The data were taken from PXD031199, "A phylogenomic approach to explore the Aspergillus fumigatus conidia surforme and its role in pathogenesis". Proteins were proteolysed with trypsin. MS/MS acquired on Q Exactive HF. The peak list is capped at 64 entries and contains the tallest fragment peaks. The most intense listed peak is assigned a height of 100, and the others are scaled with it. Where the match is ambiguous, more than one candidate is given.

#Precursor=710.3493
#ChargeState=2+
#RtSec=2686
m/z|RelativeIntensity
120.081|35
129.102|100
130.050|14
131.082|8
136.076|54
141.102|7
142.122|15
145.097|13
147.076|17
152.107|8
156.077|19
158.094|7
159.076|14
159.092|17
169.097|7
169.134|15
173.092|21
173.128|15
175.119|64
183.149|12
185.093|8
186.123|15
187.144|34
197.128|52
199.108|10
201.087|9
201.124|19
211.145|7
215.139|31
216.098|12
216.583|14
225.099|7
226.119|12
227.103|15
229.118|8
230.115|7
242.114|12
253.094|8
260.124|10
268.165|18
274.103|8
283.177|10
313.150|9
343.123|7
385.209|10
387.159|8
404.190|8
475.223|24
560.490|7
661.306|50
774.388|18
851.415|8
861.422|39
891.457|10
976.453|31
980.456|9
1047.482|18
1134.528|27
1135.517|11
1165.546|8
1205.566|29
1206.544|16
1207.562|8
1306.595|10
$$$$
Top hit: ITASADSIWANDR 0.99
Molecular formula: C60H94N18O22; Matched intensity: 53%; Bond coverage: 11 of 12; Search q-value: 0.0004; Peptide ends: one end was not made by the enzyme
Assigned peaks: 175.119 -> y(1)+, 197.128 -> b(2)-H2O+, 661.306 -> y(5)+, 861.422 -> y(7)+, 187.144 -> a(2)+, 976.453 -> y(8)+, 215.139 -> b(2)+, 1205.566 -> y(11)+, 1134.528 -> y(10)+, 475.223 -> y(4)+, 173.092 -> internal TA, 201.124 -> internal SI, 268.165 -> b(3)-H2O+, 1047.482 -> y(9)+, 774.388 -> y(6)+, 159.092 -> imm(W), 173.128 -> internal SI-CO, 159.076 -> internal AS, 145.097 -> internal TA-CO, 242.114 -> internal TAS-H2O, 1306.595 -> y(12)+, 260.124 -> internal TAS, 131.082 -> internal AS-CO, 387.159 -> y(3)-NH3+, 404.190 -> y(3)+, 274.103 -> internal SAD, 230.115 -> internal ASA, 158.094 -> y(1)-NH3+